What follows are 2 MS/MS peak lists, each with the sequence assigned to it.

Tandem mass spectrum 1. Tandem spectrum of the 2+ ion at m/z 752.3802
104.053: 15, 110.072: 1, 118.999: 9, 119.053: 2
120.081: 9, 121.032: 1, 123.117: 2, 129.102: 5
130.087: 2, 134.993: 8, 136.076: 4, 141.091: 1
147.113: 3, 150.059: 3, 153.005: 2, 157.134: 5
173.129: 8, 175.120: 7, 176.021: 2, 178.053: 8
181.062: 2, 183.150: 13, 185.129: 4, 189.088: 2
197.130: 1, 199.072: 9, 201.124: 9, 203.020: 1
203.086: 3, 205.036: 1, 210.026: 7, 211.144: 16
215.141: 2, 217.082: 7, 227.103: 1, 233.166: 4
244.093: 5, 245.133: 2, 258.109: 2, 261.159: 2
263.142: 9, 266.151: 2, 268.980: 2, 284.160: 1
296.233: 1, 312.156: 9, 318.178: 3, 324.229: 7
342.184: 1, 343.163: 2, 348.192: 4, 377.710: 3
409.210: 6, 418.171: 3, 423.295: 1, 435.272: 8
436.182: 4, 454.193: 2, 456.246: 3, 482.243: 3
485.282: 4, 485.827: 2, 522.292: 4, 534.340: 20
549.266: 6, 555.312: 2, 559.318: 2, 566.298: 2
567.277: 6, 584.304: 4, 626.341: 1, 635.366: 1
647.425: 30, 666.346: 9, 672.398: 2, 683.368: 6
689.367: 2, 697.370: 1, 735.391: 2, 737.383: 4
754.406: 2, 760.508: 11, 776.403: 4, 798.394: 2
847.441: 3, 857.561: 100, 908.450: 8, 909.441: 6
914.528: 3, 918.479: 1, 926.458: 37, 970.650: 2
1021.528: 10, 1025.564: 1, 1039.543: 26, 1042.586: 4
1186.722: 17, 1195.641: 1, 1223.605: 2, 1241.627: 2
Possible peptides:
  QPGSTIVAGDIMAIM, probability 0.99
Peak assignments:
104.05,immonium M
150.06,y1
244.09,int(AGD)
245.13,y2-H2O
263.14,y2
343.16,int(PGST)
454.19,b5-NH3
456.25,int(PGSTI)
555.31,int(PGSTIV)
566.30,b6-H2O
567.28,b6-NH3
584.30,b6
666.35,b7-NH3
683.37,b7
737.38,b8-NH3
754.41,b8
908.45,b10-H2O
909.44,b10-NH3
926.46,b10
1021.53,b11-H2O
1039.54,b11
1223.61,b13-H2O
1241.63,b13

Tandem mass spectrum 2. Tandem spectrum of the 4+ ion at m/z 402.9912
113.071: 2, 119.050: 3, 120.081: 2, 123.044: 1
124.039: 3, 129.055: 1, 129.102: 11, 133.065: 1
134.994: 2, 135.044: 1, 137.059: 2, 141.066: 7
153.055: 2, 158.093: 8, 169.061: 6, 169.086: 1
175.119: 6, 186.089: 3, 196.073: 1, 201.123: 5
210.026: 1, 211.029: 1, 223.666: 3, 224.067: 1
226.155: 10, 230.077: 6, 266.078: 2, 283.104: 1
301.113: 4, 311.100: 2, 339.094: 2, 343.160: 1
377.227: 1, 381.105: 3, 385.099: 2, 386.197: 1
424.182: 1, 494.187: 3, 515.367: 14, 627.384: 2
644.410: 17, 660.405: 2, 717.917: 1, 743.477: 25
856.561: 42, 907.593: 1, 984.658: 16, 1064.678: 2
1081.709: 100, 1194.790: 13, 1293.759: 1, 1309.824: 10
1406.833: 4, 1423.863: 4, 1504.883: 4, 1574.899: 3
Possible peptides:
  NANDLPKLVEGLK[Trimethyl]R, probability 0.85
Peak assignments:
158.09,a2
169.06,b2-NH3
175.12,y1
186.09,b2
226.16,int(PK)
230.08,int(ND)
283.10,b3-NH3
301.11,int(AND)
343.16,int(NDL)
515.37,y4
627.38,y5-NH3
644.41,y5
717.92,b13^2+
743.48,y6
856.56,y7
984.66,y8
1064.68,y9-NH3
1081.71,y9
1194.79,y10
1309.82,y11
1406.83,y12-NH3
1423.86,y12

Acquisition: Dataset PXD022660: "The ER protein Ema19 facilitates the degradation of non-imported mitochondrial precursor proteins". The study covers Chlamydomonas reinhardtii and Saccharomyces cerevisiae. Yeast grown in full glucose medium, glass-bead lysis, GFP-Trap pull-down, on-bead trypsin digest, C18 stage tips; 30 cm C18 column, 90 min gradient, Q Exactive HF, data-dependent top15 HCD. The digesting enzyme was trypsin. The mass spectrometer was Q Exactive HF. Where isotope peaks gave a fragment's charge, it was converted to its singly charged m/z.